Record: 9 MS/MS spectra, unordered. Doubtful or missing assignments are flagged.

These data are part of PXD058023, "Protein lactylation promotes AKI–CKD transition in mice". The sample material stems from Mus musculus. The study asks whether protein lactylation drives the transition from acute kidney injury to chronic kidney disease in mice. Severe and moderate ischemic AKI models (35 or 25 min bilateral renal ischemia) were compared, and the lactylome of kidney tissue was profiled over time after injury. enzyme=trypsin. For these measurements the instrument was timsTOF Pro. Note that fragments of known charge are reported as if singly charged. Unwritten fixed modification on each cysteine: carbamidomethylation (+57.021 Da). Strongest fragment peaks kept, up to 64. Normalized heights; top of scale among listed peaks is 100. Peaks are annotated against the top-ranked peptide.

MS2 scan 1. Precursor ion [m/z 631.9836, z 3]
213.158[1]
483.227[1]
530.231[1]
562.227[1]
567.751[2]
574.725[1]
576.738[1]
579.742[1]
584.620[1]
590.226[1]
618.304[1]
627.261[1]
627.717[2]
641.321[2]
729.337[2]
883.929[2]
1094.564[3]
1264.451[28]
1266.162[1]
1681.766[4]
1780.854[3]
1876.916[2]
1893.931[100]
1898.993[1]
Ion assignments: 729.337 y6 | 1681.766 y13 | 1780.854 y14 | 213.158 b2 | 1094.564 b8 | 1893.931 precursor
Best match: LVK(hib)HYTEHADGLCHK
Confidence in the match: very low, 35%
Other possibilities: another sequence or form - moderate, 65%

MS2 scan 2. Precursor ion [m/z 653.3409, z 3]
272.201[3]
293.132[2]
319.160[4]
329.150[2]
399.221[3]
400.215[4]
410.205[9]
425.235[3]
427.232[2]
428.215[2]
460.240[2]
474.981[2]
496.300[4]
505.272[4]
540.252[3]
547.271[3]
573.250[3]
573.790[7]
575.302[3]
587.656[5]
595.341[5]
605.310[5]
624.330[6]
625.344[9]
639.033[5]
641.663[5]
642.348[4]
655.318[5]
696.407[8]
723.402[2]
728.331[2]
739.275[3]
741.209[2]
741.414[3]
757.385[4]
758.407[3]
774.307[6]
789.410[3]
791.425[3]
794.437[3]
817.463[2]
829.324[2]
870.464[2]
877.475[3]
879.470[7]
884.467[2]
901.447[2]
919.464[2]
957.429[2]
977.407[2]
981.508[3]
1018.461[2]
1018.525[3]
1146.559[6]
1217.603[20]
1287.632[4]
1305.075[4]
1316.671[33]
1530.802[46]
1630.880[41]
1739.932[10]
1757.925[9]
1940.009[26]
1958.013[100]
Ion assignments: 789.410 y7 | 1146.559 y10 | 573.790 y10^2+ | 1217.603 y11 | 1316.671 y12 | 1530.802 y13 | 1757.925 y15 | 879.470 y15^2+ | 329.150 b3 | 428.215 b4 | 642.348 b5 | 741.414 b6 | 757.385 y13-NH3^2+ | 1739.932 y15-H2O | 870.464 y15-H2O^2+ | 410.205 b4-H2O | 624.330 b5-H2O | 723.402 b6-H2O | 794.437 b7-H2O | 605.310 b11-NH3^2+ | 1958.013 precursor
Best match: EAQVK(hib)VAEVEGEKVDNK
Confidence in the match: low, 40%
Other possibilities: another sequence or form - low, 60%

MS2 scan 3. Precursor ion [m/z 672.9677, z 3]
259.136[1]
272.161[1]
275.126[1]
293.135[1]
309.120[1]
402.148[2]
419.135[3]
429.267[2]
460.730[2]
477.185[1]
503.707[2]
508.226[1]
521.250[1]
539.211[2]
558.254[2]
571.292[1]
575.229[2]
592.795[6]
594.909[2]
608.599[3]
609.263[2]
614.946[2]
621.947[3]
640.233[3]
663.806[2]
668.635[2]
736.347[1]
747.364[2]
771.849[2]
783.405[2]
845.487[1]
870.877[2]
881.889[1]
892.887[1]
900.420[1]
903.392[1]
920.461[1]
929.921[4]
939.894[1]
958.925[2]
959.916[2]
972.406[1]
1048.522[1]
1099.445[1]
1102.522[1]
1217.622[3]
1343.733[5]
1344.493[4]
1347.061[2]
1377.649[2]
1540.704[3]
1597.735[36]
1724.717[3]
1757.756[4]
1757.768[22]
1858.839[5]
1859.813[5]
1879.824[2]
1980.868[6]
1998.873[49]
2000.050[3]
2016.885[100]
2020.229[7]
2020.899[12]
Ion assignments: 293.135 y2 | 558.254 y4 | 1217.622 y9 | 1377.649 y10 | 1540.704 y11 | 1597.735 y12 | 1757.768 y13 | 1858.839 y14 | 929.921 y14^2+ | 477.185 b5 | 640.233 b6 | 275.126 y2-H2O | 870.877 y13-NH3^2+ | 402.148 b4-H2O | 2016.885 precursor
Best match: TGTCGYCGLQFK(hib)QHHH
Confidence in the match: moderate, 80%
Other possibilities: another sequence or form - very low, 20%

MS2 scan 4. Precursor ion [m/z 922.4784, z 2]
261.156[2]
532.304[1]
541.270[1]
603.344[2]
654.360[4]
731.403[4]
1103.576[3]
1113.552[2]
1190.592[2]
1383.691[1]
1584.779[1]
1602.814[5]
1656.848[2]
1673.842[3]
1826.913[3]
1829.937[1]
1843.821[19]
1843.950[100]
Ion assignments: 261.156 y2 | 532.304 y4 | 603.344 y5 | 731.403 y6 | 1103.576 y10 | 1190.592 y11 | 1602.814 y15 | 1673.842 y16 | 541.270 b6 | 654.360 b7 | 1113.552 b12 | 1383.691 b15 | 1584.779 y15-H2O | 1656.848 y16-NH3 | 1843.950 precursor
Best match: AVAQGNLSSADVQAAK(lac)NK
Confidence in the match: high, 90%
Protein match: Cytochrome b-c1 complex subunit 2, mitochondrial (Uqcrc2, Q9DB77); Residues: 360-377

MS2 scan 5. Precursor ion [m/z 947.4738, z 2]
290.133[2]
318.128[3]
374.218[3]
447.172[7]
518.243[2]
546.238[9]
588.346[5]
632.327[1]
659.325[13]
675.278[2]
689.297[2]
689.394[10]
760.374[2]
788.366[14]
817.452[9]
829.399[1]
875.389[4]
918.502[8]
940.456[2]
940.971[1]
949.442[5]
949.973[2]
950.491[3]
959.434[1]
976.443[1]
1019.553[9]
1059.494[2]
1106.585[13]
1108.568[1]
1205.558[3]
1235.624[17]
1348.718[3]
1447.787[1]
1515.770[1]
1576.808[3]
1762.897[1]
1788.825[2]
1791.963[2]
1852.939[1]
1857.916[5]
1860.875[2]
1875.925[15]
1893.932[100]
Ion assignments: 374.218 y3 | 588.346 y4 | 689.394 y5 | 817.452 y6 | 918.502 y7 | 1019.553 y8 | 1106.585 y9 | 1235.624 y10 | 1348.718 y11 | 1447.787 y12 | 1576.808 y13 | 1762.897 y14 | 318.128 b2 | 447.172 b3 | 546.238 b4 | 659.325 b5 | 788.366 b6 | 875.389 b7 | 976.443 b8 | 1205.558 b10 | 1059.494 b9-H2O | 290.133 a2 | 518.243 a4 | 760.374 a6 | 1893.932 precursor
Best match: MWEVLESTTQTK(hib)AQR
Confidence in the match: high, 90%
Protein match: Spectrin beta chain, non-erythrocytic 1 (Sptbn1, Q62261); Residues: 1361-1375

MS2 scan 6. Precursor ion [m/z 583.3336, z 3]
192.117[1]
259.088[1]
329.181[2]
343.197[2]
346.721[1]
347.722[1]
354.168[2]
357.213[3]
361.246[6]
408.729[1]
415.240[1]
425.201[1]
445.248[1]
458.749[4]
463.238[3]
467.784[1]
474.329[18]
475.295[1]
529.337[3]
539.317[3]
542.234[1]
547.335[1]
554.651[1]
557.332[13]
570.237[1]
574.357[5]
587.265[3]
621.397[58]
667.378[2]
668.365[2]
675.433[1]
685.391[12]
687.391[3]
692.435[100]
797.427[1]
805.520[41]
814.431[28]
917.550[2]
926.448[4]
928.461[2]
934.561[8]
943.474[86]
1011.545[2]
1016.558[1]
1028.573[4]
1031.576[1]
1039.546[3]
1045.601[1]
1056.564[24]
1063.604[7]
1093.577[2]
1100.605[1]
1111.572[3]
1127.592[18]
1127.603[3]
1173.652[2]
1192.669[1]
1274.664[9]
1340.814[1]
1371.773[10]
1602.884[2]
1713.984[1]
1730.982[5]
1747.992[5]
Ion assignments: 361.246 y2 | 474.329 y3 | 621.397 y4 | 692.435 y5 | 346.721 y5^2+ | 805.520 y6 | 934.561 y7 | 467.784 y7^2+ | 1063.604 y8 | 357.213 b3 | 557.332 b5 | 685.391 b6 | 343.197 b6^2+ | 814.431 b7 | 943.474 b8 | 1056.564 b9 | 1127.592 b10 | 1274.664 b11 | 1045.601 y8-H2O | 1173.652 y9-H2O | 687.391 y11-H2O^2+ | 539.317 b5-H2O | 667.378 b6-H2O | 668.365 b6-NH3 | 926.448 b8-NH3 | 463.238 b8-H2O^2+ | 529.337 a5 | 1747.992 precursor | 329.181 int. SLQ | 475.295 int. FLK(hib)
Best match: KVESLQEEIAFLK(hib)K
Confidence in the match: high, 90%
Protein match: Vimentin (Vim, P20152); Residues: 223-236

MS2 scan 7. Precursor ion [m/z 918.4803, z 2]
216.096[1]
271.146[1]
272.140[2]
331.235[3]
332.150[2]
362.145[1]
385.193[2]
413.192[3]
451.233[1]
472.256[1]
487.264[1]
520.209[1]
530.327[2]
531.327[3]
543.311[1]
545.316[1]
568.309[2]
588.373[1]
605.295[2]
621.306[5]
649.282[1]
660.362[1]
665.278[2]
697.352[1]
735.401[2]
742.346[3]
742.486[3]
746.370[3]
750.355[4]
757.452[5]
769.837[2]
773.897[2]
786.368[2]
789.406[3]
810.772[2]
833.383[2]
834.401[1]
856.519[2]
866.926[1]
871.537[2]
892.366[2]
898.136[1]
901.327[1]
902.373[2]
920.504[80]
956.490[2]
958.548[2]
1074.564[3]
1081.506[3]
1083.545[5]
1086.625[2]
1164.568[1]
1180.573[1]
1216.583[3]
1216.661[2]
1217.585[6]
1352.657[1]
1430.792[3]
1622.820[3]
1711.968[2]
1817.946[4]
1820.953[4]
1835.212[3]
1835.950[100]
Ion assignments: 331.235 y3 | 530.327 y5 | 742.486 y7 | 871.537 y8 | 958.548 y9 | 1086.625 y10 | 621.306 b4 | 750.355 b5
Best match: MFQK(hib)EQSELVAQALK
Confidence in the match: low, 40%
Other possibilities: another sequence or form - low, 60%

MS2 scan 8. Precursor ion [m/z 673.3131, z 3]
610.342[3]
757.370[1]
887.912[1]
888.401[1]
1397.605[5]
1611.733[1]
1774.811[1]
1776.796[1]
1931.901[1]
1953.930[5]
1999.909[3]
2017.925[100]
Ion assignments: 610.342 y6 | 757.370 y7 | 888.401 y8 | 1397.605 y13 | 1611.733 y14 | 1774.811 y15 | 887.912 y15^2+ | 2017.925 precursor
Best match: SGVYK(hib)HEAGDMM(ox)GGHAIR
Confidence in the match: very low, 35%
Other possibilities: another sequence or form - moderate, 65%

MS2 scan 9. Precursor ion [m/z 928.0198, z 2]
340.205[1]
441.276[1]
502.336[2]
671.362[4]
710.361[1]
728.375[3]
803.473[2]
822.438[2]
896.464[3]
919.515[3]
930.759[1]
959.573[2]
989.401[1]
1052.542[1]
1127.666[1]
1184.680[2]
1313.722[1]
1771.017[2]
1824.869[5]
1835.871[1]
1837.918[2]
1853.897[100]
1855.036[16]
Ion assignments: 502.336 y3 | 803.473 y6 | 959.573 y8 | 1127.666 y10 | 1184.680 y11 | 1313.722 y12 | 441.276 b4 | 671.362 b6 | 728.375 b7 | 896.464 b9 | 1052.542 b11 | 710.361 b7-H2O | 919.515 precursor-NH3^2+ | 1855.036 precursor
Best match: VLVETEGPAGVAVMK(hib)LR
Confidence in the match: low, 40%
Other possibilities: another sequence or form - low, 60%